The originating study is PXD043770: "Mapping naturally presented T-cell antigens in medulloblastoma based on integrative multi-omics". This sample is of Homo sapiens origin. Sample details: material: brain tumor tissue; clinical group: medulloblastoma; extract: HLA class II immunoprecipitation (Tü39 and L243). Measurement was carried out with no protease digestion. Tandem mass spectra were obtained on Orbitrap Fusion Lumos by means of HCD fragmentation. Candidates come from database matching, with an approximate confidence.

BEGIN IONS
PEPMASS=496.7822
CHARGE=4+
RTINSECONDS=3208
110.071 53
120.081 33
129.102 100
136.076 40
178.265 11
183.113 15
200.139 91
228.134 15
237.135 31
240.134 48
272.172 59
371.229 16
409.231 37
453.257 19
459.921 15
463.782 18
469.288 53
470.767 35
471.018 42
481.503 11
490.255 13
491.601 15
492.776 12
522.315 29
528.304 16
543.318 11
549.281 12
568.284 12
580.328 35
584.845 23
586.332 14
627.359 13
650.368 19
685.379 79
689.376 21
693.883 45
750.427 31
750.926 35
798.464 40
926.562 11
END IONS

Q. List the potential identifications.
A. NIEKISMLEKIYIHPR
Est. probability: 0.99

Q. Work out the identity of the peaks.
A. [(272.172, "y2"), (409.231, "y3"), (522.315, "y4"), (798.464, "y6"), (926.562, "y7"), (463.782, "y7^2+"), (528.304, "y8^2+"), (584.845, "y9^2+"), (693.883, "y11^2+"), (750.427, "y12^2+"), (543.318, "y13^3+"), (586.332, "y14^3+"), (228.134, "b2"), (650.368, "b11^2+"), (200.139, "a2"), (371.229, "internal-IEK"), (110.071, "immonium H"), (136.076, "immonium Y"), (750.926, "y12^2+ isotope")]